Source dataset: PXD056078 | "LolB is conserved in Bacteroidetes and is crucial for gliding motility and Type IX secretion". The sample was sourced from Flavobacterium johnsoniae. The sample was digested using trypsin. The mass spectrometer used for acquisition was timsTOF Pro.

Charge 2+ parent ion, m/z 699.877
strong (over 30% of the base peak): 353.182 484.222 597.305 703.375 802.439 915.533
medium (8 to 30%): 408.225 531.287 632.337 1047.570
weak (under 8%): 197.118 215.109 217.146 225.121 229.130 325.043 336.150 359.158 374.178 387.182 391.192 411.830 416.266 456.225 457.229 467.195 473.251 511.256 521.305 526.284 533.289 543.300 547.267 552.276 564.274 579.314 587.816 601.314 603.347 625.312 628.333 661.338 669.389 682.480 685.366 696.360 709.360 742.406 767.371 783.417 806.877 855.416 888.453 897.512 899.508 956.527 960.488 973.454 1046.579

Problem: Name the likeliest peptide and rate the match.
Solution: (-17.03)-QIQMLVATDVAAR (0.99)

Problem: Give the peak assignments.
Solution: 416.27 = y4; 531.29 = y5; 632.34 = y6; 703.38 = y7; 802.44 = y8; 915.53 = y9; 1046.58 = y10; 587.82 = y11^2+; 225.12 = b2; 353.18 = b3; 484.22 = b4; 597.31 = b5; 229.13 = y2-NH3; 685.37 = y7-H2O; 897.51 = y9-H2O; 336.15 = b3-NH3; 467.20 = b4-NH3; 456.23 = a4

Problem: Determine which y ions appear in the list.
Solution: y4, y5, y6, y7, y8, y9, y10 and y11.

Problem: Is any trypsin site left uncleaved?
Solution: No.